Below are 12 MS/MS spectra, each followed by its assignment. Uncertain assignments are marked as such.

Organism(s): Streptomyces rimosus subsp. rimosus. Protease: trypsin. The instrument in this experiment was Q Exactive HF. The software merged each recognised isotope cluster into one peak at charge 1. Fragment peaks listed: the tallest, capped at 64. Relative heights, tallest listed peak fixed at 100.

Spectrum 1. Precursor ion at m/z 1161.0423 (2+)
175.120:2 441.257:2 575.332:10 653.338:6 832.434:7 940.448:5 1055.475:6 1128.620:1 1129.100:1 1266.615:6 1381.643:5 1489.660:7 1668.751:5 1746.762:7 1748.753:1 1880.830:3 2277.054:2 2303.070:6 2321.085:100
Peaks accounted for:
- 175.120: y1
- 441.257: b4
- 575.332: y4
- 653.338: b6
- 832.434: y7
- 940.448: b9
- 1055.475: b10
- 1266.615: y11
- 1381.643: y12
- 1489.660: b14
- 1668.751: y15
- 1746.762: b17
- 1880.830: y17
- 2321.085: parent
Rank 1: ANVRPDTADDAFTDAADWLTR 90%
Formula: C99H149N29O36
Mass error: -0.8 ppm
Measured neutral mass: 2320.070 Da
Order not shown by the fragments: A1-R4, P5-D6, T7-D9, A11-D14, A15-D17, W18-T20

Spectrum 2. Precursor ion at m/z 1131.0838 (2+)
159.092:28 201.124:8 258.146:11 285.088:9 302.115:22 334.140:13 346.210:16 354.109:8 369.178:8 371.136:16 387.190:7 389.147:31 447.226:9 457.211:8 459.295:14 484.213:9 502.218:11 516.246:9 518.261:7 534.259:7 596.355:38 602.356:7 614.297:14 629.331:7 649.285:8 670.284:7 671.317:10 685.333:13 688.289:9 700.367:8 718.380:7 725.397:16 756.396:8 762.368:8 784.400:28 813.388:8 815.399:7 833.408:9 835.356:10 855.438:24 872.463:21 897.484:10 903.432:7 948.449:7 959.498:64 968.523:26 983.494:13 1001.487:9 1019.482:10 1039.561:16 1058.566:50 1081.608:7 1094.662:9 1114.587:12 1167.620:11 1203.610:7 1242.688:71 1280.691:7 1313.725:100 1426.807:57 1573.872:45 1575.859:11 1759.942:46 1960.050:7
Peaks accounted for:
- 159.092: immonium W
- 201.124: int SL
- 258.146: y2-NH3
- 302.115: b2
- 334.140: int GEF
- 346.210: y3
- 371.136: b3-H2O
- 387.190: int SLGE
- 389.147: b3
- 447.226: int LGEF
- 459.295: y4
- 596.355: y5
- 670.284: b6-H2O
- 688.289: b6
- 725.397: y6
- 835.356: b7
- 855.438: y7-NH3
- 872.463: y7
- 948.449: b8
- 959.498: y8
- 1019.482: b9
- 1058.566: y9
- 1203.610: b11
- 1242.688: y11
- 1313.725: y12
- 1426.807: y13
- 1573.872: y14
- 1759.942: y16
- 1960.050: y18
Rank 1: WDSLGEFLALAVSFEHLAQK 99%
Formula: C106H157N25O30
Mass error: +0.1 ppm
Measured neutral mass: 2260.153 Da
Order not shown by the fragments: W1-D2, G5-E6, L10-A11, A18-K20

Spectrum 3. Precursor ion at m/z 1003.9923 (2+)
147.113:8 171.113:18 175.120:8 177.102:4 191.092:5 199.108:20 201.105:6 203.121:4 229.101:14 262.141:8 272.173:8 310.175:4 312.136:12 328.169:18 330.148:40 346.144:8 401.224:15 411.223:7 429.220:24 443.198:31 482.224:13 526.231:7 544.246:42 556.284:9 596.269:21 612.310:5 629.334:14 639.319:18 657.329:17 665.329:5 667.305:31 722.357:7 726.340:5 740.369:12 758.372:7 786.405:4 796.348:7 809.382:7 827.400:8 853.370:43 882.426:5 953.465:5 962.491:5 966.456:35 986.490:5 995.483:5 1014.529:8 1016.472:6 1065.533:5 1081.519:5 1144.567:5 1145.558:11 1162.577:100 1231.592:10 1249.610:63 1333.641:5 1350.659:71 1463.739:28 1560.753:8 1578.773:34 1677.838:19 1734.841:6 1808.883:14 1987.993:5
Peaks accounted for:
- 147.113: y1
- 171.113: a2
- 199.108: b2
- 201.105: int PM-CO
- 229.101: int PM
- 262.141: y2
- 312.136: b3-H2O
- 328.169: int PMV
- 330.148: b3
- 346.144: int MVD
- 401.224: a4
- 429.220: b4
- 443.198: int PMVD
- 482.224: y4
- 526.231: b5-H2O
- 544.246: b5
- 556.284: int PMVDL
- 596.269: y5
- 629.334: a6
- 639.319: b6-H2O
- 657.329: b6
- 667.305: y6
- 740.369: b7-H2O
- 758.372: b7
- 796.348: y7
- 827.400: b8-H2O
- 853.370: y8
- 953.465: y18^2
- 966.456: y9
- 995.483: parent-NH3^2
- 1065.533: y10
- 1144.567: y11-H2O
- 1145.558: y11-NH3
- 1162.577: y11
- 1231.592: y12-H2O
- 1249.610: y12
- 1333.641: y13-NH3
- 1350.659: y13
- 1463.739: y14
- 1560.753: y15-H2O
- 1578.773: y15
- 1677.838: y16
- 1808.883: y17
Rank 1: TPMVDLTSPVLGEANGYDK 99%
Formula: C87H139N21O31S
Mass error: +1.7 ppm
Measured neutral mass: 2005.970 Da
Order not shown by the fragments: G16-Y17

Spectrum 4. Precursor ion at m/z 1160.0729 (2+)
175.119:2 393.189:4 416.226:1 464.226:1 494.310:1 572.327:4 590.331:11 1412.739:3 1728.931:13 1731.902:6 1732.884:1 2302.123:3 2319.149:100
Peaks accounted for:
- 175.119: y1
- 1412.739: y13
- 2319.149: parent
Rank 1: FRQEVC(+57.02)SPPVAAMSGEWVLR 60%
Measured neutral mass: 2318.131 Da

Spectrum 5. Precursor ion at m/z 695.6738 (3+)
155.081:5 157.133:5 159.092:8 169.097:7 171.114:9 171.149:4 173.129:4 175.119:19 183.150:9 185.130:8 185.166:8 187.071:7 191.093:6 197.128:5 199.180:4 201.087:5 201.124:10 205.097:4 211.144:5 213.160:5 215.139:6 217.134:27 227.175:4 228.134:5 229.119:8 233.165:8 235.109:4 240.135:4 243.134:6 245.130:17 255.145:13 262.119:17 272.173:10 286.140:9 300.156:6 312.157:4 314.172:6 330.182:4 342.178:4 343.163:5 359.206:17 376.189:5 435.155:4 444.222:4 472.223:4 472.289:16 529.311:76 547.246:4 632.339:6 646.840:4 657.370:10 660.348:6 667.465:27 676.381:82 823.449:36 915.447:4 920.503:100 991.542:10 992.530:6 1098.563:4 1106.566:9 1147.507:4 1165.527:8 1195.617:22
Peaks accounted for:
- 169.097: int AP
- 171.114: int GL
- 173.129: int IS-CO
- 175.119: y1
- 187.071: int DA
- 201.124: int IS
- 205.097: int GF
- 217.134: int PF-CO
- 228.134: y4-NH3^2
- 229.119: int LD
- 245.130: int PF
- 255.145: y2-NH3
- 262.119: b3
- 272.173: y2
- 286.140: int LDG
- 330.182: y6-NH3^2
- 342.178: y3-NH3
- 343.163: int DGLG
- 359.206: y3
- 376.189: int FLD
- 435.155: int GDFD
- 472.223: b5-H2O
- 472.289: y4
- 529.311: y5
- 547.246: b6
- 676.381: y6
- 823.449: y7
- 920.503: y8
- 991.542: y9
- 1106.566: y10
- 1147.507: b12-H2O
- 1165.527: b12
Rank 1: GGFLDGLGDFDAPFFGISPR 99%
Formula: C98H137N23O28
Mass error: -0.4 ppm
Measured neutral mass: 2084.000 Da
Order not shown by the fragments: G1-F3, L4-G6, L7-F10

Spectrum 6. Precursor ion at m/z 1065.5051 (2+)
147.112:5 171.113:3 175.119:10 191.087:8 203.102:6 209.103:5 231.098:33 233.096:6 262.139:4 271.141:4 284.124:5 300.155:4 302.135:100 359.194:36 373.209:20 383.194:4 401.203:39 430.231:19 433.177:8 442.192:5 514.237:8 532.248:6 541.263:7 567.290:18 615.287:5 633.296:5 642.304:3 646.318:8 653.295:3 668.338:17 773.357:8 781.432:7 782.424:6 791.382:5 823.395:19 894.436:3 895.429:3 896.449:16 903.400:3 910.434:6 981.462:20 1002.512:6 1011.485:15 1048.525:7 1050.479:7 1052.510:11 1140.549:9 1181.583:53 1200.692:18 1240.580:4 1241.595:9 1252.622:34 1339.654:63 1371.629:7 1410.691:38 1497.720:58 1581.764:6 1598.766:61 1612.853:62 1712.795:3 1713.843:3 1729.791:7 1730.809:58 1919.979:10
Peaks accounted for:
- 147.112: y1
- 171.113: int AV
- 203.102: a2
- 209.103: int HA
- 231.098: b2
- 233.096: int MT
- 262.139: y2
- 284.124: b3-H2O
- 300.155: int EAV
- 302.135: b3
- 359.194: y3
- 373.209: a4
- 383.194: b4-H2O
- 401.203: b4
- 430.231: y4
- 514.237: b5-H2O
- 532.248: b5
- 567.290: y5
- 615.287: b6-H2O
- 633.296: b6
- 668.338: y6
- 773.357: b8-H2O
- 791.382: y16-NH3^2
- 896.449: y8
- 1011.485: y9
- 1181.583: y11
- 1252.622: y12
- 1339.654: y13
- 1410.691: y14
- 1497.720: y15
- 1598.766: y16
- 1712.795: y17-NH3
Rank 1: TEAVMTSASAGIDDLTHAPDK 99%
Formula: C88H144N24O35S
Mass error: +0.5 ppm
Measured neutral mass: 2128.996 Da
Order not shown by the fragments: T1-E2, G11-I12, D14-L15

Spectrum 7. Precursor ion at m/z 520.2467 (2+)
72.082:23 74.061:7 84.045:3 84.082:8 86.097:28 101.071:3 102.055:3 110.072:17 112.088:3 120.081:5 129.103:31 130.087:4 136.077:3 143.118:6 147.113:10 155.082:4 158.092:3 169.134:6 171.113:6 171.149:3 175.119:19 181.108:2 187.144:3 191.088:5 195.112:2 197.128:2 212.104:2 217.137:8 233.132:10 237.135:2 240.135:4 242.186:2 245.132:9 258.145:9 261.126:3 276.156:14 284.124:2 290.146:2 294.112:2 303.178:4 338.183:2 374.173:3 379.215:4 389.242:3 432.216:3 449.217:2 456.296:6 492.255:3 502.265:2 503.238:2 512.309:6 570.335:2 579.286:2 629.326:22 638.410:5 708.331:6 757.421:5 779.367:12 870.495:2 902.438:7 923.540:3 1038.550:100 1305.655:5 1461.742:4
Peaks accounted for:
- 84.045: immonium E-H2O
- 86.097: immonium L/I
- 101.071: immonium Q
- 102.055: immonium E
- 112.088: immonium R-NH3
- 120.081: immonium F
- 158.092: y1-NH3
- 175.119: y1
- 197.128: b2-CH4SO
- 233.132: a2
- 261.126: b2
- 290.146: y4^2
- 303.178: y2
- 432.216: y3
- 579.286: y4
- 708.331: y5
- 779.367: y6
Rank 1: M(+15.99)LAEFEQR 99%
Formula: C44H70N12O15S
Mass error: -1.5 ppm
Measured neutral mass: 1038.479 Da
Order not shown by the fragments: M1-L2

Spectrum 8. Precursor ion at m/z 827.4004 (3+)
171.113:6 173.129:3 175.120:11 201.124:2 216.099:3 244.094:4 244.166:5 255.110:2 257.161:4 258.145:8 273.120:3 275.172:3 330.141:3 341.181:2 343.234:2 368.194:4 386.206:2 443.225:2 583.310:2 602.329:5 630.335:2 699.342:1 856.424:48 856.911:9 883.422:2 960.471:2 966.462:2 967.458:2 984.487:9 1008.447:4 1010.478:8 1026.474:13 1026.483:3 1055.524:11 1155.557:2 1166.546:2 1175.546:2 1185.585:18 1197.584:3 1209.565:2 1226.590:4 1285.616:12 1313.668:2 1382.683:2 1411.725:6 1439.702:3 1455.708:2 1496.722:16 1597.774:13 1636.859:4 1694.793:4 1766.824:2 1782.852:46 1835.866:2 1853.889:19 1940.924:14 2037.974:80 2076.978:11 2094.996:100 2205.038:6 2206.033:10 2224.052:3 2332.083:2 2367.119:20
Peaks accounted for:
- 175.120: y1
- 856.424: b9
- 967.458: y8
- 1226.590: b12-NH3
- 1496.722: b15-NH3
Rank 1: SVPVGDTVTINC(+57.02)QAAQSVYSNNR 50% or TVMLHDADARGWHFATHRDSR as its M+1 isotope 10%
Different peptides fit this precursor.
Measured neutral mass: 2479.179 Da

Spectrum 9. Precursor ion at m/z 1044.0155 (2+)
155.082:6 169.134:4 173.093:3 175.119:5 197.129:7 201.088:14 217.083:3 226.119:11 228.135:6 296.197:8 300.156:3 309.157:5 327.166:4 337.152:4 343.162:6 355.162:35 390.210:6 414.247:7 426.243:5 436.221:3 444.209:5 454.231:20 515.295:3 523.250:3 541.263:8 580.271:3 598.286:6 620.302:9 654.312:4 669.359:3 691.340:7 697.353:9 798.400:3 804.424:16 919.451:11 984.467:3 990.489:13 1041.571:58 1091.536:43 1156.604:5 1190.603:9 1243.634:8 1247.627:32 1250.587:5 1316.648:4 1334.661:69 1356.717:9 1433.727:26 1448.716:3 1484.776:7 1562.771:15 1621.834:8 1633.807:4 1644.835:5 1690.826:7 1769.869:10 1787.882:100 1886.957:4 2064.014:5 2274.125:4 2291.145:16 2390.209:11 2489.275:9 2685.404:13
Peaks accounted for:
- 155.082: int PG
- 169.134: int VP-CO
- 173.093: a2
- 175.119: y1
- 197.129: int VP
- 201.088: b2
- 217.083: int ES
- 226.119: int PGA
- 300.156: b3
- 355.162: int PGAE
- 390.210: y4
- 436.221: b5-H2O
- 454.231: b5
- 541.263: int PGAEVS
- 620.302: y6
- 654.312: b7
- 691.340: y7
- 804.424: y8
- 919.451: y9
- 990.489: y10
- 1091.536: y11
- 1190.603: y12
- 1247.627: y13
- 1316.648: y14-H2O
- 1334.661: y14
- 1433.727: y15
- 1562.771: y16
- 1633.807: y17
- 1690.826: y18
- 1769.869: y19-H2O
- 1787.882: y19
- 1886.957: y20
Rank 1: EAVPGAEVSGVTADLATESGAR 99%
Formula: C86H143N25O35
Mass error: -0.7 ppm
Measured neutral mass: 2086.016 Da
Order not shown by the fragments: E1-A2, T17-E18, S19-A21

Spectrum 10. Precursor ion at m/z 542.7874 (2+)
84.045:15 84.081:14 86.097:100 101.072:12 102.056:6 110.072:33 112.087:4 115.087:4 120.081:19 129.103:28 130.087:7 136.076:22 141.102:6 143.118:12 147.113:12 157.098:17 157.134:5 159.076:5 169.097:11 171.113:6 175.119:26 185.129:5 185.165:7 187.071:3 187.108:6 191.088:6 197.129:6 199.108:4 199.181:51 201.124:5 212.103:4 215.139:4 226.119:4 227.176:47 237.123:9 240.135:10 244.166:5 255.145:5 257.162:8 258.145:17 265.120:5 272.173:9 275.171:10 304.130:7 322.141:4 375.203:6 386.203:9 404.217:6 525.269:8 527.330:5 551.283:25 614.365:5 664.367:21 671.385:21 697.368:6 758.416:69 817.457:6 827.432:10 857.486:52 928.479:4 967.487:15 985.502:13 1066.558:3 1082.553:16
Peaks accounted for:
- 84.045: immonium E-H2O
- 84.081: immonium K-NH3
- 86.097: immonium L/I
- 101.072: immonium Q
- 102.056: immonium E
- 120.081: immonium F
- 129.103: a2
- 130.087: y1-NH3
- 136.076: immonium Y
- 147.113: y1
- 157.098: b2
- 240.135: b3-H2O
- 257.162: y2-H2O
- 258.145: b3
- 275.171: y2
- 304.130: int GTY-H2O
- 322.141: int GTY
- 386.203: y3-H2O
- 404.217: y3
- 525.269: int TYLF
- 551.283: y4
- 664.367: y5
- 827.432: y6
- 928.479: y7
- 967.487: y8-H2O
- 985.502: y8
Rank 1: VGTYLFEQK 99%
Formula: C51H77N11O15
Mass error: +0.2 ppm
Measured neutral mass: 1083.560 Da
Order not shown by the fragments: none

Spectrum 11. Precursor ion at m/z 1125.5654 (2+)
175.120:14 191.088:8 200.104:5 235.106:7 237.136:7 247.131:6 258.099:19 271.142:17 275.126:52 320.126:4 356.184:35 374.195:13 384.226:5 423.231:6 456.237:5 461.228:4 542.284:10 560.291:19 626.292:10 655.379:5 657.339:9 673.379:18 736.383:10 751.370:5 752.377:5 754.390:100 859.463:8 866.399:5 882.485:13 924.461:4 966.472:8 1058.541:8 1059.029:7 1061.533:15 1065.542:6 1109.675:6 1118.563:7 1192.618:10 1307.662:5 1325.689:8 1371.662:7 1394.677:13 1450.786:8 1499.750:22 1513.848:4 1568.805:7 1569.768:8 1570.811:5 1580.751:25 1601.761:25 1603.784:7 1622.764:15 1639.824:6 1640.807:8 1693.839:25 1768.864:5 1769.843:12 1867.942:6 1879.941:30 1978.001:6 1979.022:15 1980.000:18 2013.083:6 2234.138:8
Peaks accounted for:
- 175.120: y1
- 200.104: b2
- 271.142: b3
- 384.226: b4
- 456.237: y4
- 751.370: y7
- 1307.662: y12-NH3
- 1568.805: b16-H2O
- 1980.000: y19
Rank 1: AQALVEAGADFLVVDSAHGHSR 90%
Formula: C97H152N30O32
Mass error: -1.2 ppm
Measured neutral mass: 2249.116 Da
Order not shown by the fragments: A1-Q2, V5-D15, S16-H18, G19-S21

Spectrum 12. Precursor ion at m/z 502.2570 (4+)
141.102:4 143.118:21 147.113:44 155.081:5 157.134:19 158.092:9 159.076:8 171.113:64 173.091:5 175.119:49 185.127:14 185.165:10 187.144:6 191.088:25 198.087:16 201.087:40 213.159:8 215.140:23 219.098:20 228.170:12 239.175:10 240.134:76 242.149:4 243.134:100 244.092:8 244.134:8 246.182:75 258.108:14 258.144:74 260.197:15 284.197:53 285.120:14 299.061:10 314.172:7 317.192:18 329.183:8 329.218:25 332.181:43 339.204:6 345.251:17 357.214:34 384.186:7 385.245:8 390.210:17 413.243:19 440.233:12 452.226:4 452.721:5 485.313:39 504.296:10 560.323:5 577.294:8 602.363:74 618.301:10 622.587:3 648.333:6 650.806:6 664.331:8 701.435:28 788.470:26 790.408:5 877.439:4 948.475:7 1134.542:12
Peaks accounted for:
- 157.134: a2
- 158.092: y1-NH3
- 175.119: y1
- 185.127: b2
- 228.170: a3
- 329.218: a4
- 339.204: b4-H2O
- 357.214: b4
- 440.233: y3
- 577.294: y4
- 618.301: y11^2
- 648.333: y5
- 877.439: y7
- 948.475: y8
- 1134.542: y10
Rank 1: ALATVDVTTGEATQAHHQR 99%
Formula: C83H136N28O30
Mass error: +0.6 ppm
Measured neutral mass: 2004.999 Da
Order not shown by the fragments: A1-L2, A3-T4, V5-T8, G10-E11, T13-Q14, H17-Q18